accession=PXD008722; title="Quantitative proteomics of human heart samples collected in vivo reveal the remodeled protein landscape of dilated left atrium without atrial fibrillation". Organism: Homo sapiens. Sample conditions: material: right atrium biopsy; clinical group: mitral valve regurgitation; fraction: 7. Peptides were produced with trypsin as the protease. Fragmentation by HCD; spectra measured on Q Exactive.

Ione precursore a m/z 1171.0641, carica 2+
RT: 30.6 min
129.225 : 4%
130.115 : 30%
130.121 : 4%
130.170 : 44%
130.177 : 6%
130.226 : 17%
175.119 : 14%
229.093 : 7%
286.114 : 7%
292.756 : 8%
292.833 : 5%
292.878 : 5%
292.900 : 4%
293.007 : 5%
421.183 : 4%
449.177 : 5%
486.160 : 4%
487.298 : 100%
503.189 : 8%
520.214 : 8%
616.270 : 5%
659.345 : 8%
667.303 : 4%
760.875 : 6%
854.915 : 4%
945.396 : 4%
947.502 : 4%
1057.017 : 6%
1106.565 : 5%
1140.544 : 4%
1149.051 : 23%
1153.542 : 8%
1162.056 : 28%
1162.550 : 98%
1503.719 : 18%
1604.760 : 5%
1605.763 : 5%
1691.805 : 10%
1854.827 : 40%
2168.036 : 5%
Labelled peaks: 175.119 (y1), 487.298 (y5), 659.345 (y7), 1106.565 (y10), 760.875 (y14 2+), 854.915 (y16 2+), 1057.017 (y20 2+), 229.093 (b2), 286.114 (b3), 449.177 (b4), 520.214 (b5), 1854.827 (b17), 1503.719 (y14-NH3), 1604.760 (y15-NH3), 1691.805 (y16-NH3), 503.189 (b5-NH3), 616.270 (b6-NH3), 421.183 (a4), 1162.056 (parent-H2O 2+), 1162.550 (parent-NH3 2+), 1605.763 (y15-NH3 iso1)
Top candidate: NNGYAISTPTSEQYRGDGIAAR (probable, 90%)
Precursor mass error: +1.8 ppm | Explained intensity: 67% | Source protein: 2-oxoisovalerate dehydrogenase subunit alpha, mitochondrial (BCKDHA, P12694) | Protein positions: 266-287 | Species: Homo sapiens | Observed mass: 2340.114 Da